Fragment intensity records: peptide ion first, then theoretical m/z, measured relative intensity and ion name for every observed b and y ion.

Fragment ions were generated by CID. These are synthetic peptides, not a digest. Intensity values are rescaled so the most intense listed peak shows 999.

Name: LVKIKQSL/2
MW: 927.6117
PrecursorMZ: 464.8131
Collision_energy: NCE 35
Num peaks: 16
213.160 150 b(2)
219.134 70 y(2)
341.255 90 b(3)
347.193 70 y(3)
355.750 80 b(6)^2+
358.737 999 y(6)^2+
399.266 100 b(7)^2+
408.271 350 y(7)^2+
454.339 160 b(4)
475.287 160 y(4)
582.434 60 b(5)
588.372 440 y(5)
710.492 90 b(6)
716.466 809 y(6)
797.524 30 b(7)
815.535 60 y(7)

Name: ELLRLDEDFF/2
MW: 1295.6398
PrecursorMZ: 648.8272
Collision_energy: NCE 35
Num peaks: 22
243.134 50 b(2)
313.155 140 y(2)
356.218 20 b(3)
370.719 20 b(6)^2+
428.182 50 y(3)
435.240 10 b(7)^2+
471.222 20 y(7)^2+
492.753 60 b(8)^2+
512.319 100 b(4)
527.764 30 y(8)^2+
557.224 200 y(4)
566.288 999 b(9)^2+
584.306 30 y(9)^2+
625.403 579 b(5)
672.251 30 y(5)
740.430 120 b(6)
785.335 80 y(6)
869.473 190 b(7)
941.436 80 y(7)
984.500 360 b(8)
1054.520 60 y(8)
1131.568 539 b(9)

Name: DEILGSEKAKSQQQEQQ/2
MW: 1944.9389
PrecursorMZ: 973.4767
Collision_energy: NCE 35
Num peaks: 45
275.135 23 y(2)
358.161 172 b(3)
404.178 57 y(3)
436.722 23 b(8)^2+
471.245 92 b(4)
472.240 69 b(9)^2+
502.244 34 y(8)^2+
528.266 80 b(5)
532.236 103 y(4)
537.762 23 y(9)^2+
579.804 34 b(11)^2+
601.810 80 y(10)^2+
615.298 57 b(6)
643.833 57 b(12)^2+
660.295 103 y(5)
666.331 34 y(11)^2+
707.862 80 b(13)^2+
709.847 80 y(12)^2+
738.358 264 y(13)^2+
744.341 126 b(7)
771.892 69 b(14)^2+
788.353 46 y(6)
794.900 333 y(14)^2+
836.413 241 b(15)^2+
851.442 505 y(15)^2+
872.436 80 b(8)
875.385 299 y(7)
900.442 999 b(16)^2+
915.963 884 y(16)^2+
943.473 436 b(9)
1003.480 287 y(8)
1071.568 609 b(10)
1074.517 379 y(9)
1158.600 92 b(11)
1202.612 356 y(10)
1286.659 299 b(12)
1331.655 115 y(11)
1414.717 287 b(13)
1418.687 80 y(12)
1475.708 333 y(13)
1542.776 161 b(14)
1588.792 46 y(14)
1671.818 207 b(15)
1701.877 11 y(15)
1799.877 23 b(16)

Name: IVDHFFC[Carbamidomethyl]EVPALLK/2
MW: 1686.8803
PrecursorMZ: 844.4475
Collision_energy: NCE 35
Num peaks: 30
260.197 50 y(2)
373.281 80 y(3)
444.318 20 y(4)
465.246 140 b(4)
524.732 20 b(8)^2+
541.371 769 y(5)
574.266 50 b(9)^2+
612.314 350 b(5)
622.792 50 b(10)^2+
640.439 230 y(6)
658.311 110 b(11)^2+
680.858 440 y(11)^2+
714.853 70 b(12)^2+
738.371 569 y(12)^2+
759.382 220 b(6)
769.482 120 y(7)
771.395 40 b(13)^2+
787.905 100 y(13)^2+
919.413 90 b(7)
929.512 370 y(8)
1048.456 280 b(8)
1076.581 989 y(9)
1147.524 999 b(9)
1223.649 689 y(10)
1244.577 20 b(10)
1315.614 160 b(11)
1360.708 60 y(11)
1428.698 230 b(12)
1475.735 90 y(12)
1541.782 130 b(13)

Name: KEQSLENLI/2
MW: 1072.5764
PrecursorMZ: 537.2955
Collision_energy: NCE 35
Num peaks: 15
245.186 40 y(2)
258.145 10 b(2)
359.229 70 y(3)
386.203 70 b(3)
415.206 80 b(7)^2+
471.748 999 b(8)^2+
473.235 50 b(4)
488.271 130 y(4)
586.320 240 b(5)
601.356 20 y(5)
688.388 60 y(6)
715.362 240 b(6)
816.446 20 y(7)
829.405 240 b(7)
942.489 410 b(8)

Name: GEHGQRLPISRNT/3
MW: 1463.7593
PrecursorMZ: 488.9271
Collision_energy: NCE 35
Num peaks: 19
187.071 26 b(2)
324.130 128 b(3)
333.159 154 b(6)^2+
344.193 77 y(6)^2+
381.152 51 b(4)
390.210 307 y(3)
400.735 26 y(7)^2+
438.228 103 b(8)^2+
477.242 692 y(4)
478.785 51 y(8)^2+
542.815 77 y(9)^2+
571.325 999 y(10)^2+
590.326 51 y(5)
639.855 512 y(11)^2+
665.311 26 b(6)
673.358 51 b(12)^2+
687.378 333 y(6)
778.395 26 b(7)
800.462 51 y(7)

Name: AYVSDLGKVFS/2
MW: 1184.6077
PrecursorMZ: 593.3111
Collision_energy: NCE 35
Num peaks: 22
235.108 170 b(2)
253.118 340 y(2)
334.176 160 b(3)
352.187 40 y(3)
417.721 30 b(8)^2+
421.208 50 b(4)
467.256 200 b(9)^2+
476.261 100 y(9)^2+
480.282 80 y(4)
536.235 100 b(5)
537.303 350 y(5)
540.790 729 b(10)^2+
557.793 30 y(10)^2+
649.319 220 b(6)
650.387 150 y(6)
706.341 60 b(7)
765.414 90 y(7)
834.436 190 b(8)
852.446 340 y(8)
933.504 999 b(9)
951.515 160 y(9)
1080.572 160 b(10)

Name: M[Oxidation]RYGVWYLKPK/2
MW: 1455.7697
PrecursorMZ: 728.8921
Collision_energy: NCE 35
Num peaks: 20
244.166 320 y(2)
324.708 10 y(5)^2+
372.261 70 y(3)
405.192 20 b(6)^2+
467.207 10 b(3)
485.345 40 y(4)
486.723 60 b(7)^2+
543.266 50 b(8)^2+
607.313 30 b(9)^2+
623.297 100 b(5)
648.408 40 y(5)
655.839 120 b(10)^2+
809.376 100 b(6)
834.487 30 y(6)
933.556 10 y(7)
972.440 210 b(7)
990.577 20 y(8)
1085.524 599 b(8)
1153.641 40 y(9)
1213.619 999 b(9)

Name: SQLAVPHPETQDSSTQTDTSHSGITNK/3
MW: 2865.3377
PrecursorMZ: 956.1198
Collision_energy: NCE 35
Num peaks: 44
329.182 30 b(3)
362.203 30 y(3)
400.219 60 b(4)
472.743 20 y(9)^2+
499.287 70 b(5)
532.309 20 y(5)
580.781 20 y(11)^2+
619.341 40 y(6)
652.318 10 b(12)^2+
695.334 20 y(13)^2+
695.833 20 b(13)^2+
733.399 70 b(7)
738.850 20 y(14)^2+
756.400 30 y(7)
782.366 70 y(15)^2+
789.873 80 b(15)^2+
830.452 20 b(8)
839.879 20 y(16)^2+
843.432 70 y(8)
853.903 20 b(16)^2+
903.909 20 y(17)^2+
904.427 20 b(17)^2+
944.480 140 y(9)
1059.506 70 y(10)
1060.542 20 b(10)
1067.480 320 y(20)^2+
1124.509 60 b(21)^2+
1136.010 50 y(21)^2+
1160.554 100 y(11)
1168.025 50 b(22)^2+
1184.536 999 y(22)^2+
1188.601 20 b(11)
1196.536 30 b(23)^2+
1234.070 180 y(23)^2+
1253.078 110 b(24)^2+
1269.589 160 y(24)^2+
1288.613 30 y(12)
1303.628 80 b(12)
1326.131 60 y(25)^2+
1360.623 40 b(26)^2+
1389.661 20 y(13)
1390.660 10 b(13)
1477.692 20 b(14)
1563.724 40 y(15)

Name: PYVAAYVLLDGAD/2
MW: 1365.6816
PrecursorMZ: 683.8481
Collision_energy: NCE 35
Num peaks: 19
262.103 20 y(3)
360.192 40 b(3)
377.130 130 y(4)
431.229 40 b(4)
490.214 220 y(5)
502.266 130 b(5)
603.298 959 y(6)
665.329 999 b(6)
702.367 300 y(7)
764.398 779 b(7)
865.430 120 y(8)
877.482 280 b(8)
936.467 50 y(9)
990.566 330 b(9)
1007.504 50 y(10)
1105.593 60 b(10)
1106.573 40 y(11)
1162.614 20 b(11)
1233.651 20 b(12)

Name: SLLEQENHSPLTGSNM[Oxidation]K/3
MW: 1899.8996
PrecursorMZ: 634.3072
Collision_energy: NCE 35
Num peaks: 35
201.123 60 b(2)
276.626 10 y(5)^2+
314.207 50 b(3)
327.150 40 y(6)^2+
383.692 10 y(7)^2+
408.191 50 y(3)
432.218 50 y(8)^2+
443.250 40 b(4)
475.734 20 y(9)^2+
495.223 90 y(4)
519.746 40 b(9)^2+
544.264 40 y(10)^2+
552.245 360 y(5)
568.273 340 b(10)^2+
571.309 50 b(5)
601.285 100 y(11)^2+
624.815 579 b(11)^2+
653.292 290 y(6)
665.806 160 y(12)^2+
675.338 320 b(12)^2+
700.351 30 b(6)
703.849 30 b(13)^2+
729.836 170 y(13)^2+
747.365 50 b(14)^2+
766.376 70 y(7)
794.357 410 y(14)^2+
814.394 30 b(7)
850.899 999 y(15)^2+
863.429 70 y(8)
877.904 50 b(16)^2+
907.441 20 y(16)^2+
950.461 20 y(9)
951.453 10 b(8)
1038.485 50 b(9)
1248.622 10 b(11)